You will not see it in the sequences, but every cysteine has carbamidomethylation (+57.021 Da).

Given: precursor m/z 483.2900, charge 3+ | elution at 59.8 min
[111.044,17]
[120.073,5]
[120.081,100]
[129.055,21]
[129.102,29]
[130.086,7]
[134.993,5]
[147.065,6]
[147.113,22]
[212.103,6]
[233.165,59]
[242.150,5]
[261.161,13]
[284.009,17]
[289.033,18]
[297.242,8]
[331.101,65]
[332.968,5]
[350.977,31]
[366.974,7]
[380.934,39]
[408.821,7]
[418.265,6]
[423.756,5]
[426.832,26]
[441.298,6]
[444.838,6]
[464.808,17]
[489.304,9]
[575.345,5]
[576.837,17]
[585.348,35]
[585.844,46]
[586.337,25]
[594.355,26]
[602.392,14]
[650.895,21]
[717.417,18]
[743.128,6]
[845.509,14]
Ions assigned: 147.113: y1; 418.265: y4; 489.304: y5; 602.392: y6; 717.417: y7; 845.509: y8; 594.355: y11++; 650.895: y12++; 261.161: b2; 129.102: y1-H2O; 130.086: y1-NH3; 585.844: y11-NH3++; 585.348: b5-H2O; 233.165: a2; 242.150: internal LQ; 120.081: imm F
Proposed sequence: FLQTIKDIASAIK
Estimated confidence: firm, 99%
Mods: none
Elemental formula: C67H114N16O19
Precursor mass error: +2.5 ppm
Intensity explained: 53%
Observed mass: 1446.848 Da

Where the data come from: Species: Homo sapiens. Peptides were generated by digestion with trypsin. Fragmentation was done with HCD.